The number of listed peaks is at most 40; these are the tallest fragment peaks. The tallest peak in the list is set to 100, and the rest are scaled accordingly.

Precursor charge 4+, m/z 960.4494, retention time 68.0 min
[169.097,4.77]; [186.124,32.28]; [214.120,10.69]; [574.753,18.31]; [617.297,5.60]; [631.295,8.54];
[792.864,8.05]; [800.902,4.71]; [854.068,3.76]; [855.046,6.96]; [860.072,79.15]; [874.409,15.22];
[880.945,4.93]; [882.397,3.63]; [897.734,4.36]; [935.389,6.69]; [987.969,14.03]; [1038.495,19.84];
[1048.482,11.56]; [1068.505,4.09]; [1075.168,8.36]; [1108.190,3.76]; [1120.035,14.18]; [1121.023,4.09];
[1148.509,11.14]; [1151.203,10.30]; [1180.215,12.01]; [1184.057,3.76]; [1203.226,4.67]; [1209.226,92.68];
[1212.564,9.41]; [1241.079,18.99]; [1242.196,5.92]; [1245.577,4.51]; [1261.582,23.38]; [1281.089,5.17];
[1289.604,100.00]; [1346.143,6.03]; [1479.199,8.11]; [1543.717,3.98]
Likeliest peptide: NVSSEVHEHEIPGGQYTNLYMQAYSLGMADRWR
Certainty: 99%
Modified residues: none | Elemental formula: C167H248N48O53S2 | Calculated monoisotopic mass: 3837.7628 Da | Bond coverage: 16 of 32 | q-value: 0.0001 | Source protein: pyruvate carboxylase (TGME49_284190, S8F846) | Residues: 1070-1102 | Organism: Toxoplasma gondii | Residues the ladder does not order: N1-V2, H9-E10, N18-L19, Y20-R33
Assignments:
186.124 a2
214.120 b2
574.753 b10++
631.295 b11++
860.072 y22+++
874.409 y14++
882.397 b8
987.969 y16++
1038.495 y17++
1075.168 y27+++
1108.190 y28+++
1120.035 y18++
1148.509 b10
1151.203 y29+++
1180.215 y30+++
1184.057 y19++
1209.226 y31+++
1212.564 y20++
1241.079 y21++
1261.582 b11
1281.089 y22-NH3++
1289.604 y22++
1346.143 y23++
1479.199 y25++
1543.717 y26++

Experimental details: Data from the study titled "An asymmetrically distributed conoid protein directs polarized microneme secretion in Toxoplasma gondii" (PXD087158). The sample was taken from Toxoplasma gondii ME49. Proximity-labelling proteomics in Toxoplasma gondii to map protein neighbourhoods of the inner conoid. CF5-TurboID samples were compared with cytosolic TurboID controls, and N- and C-terminal ICAT TurboID fusions were compared with matching controls, with two to three biological replicates each. Conditions of this sample: extract: streptavidin enrichment of biotinylated proteins, in-gel tryptic digest. The proteins had been digested by trypsin.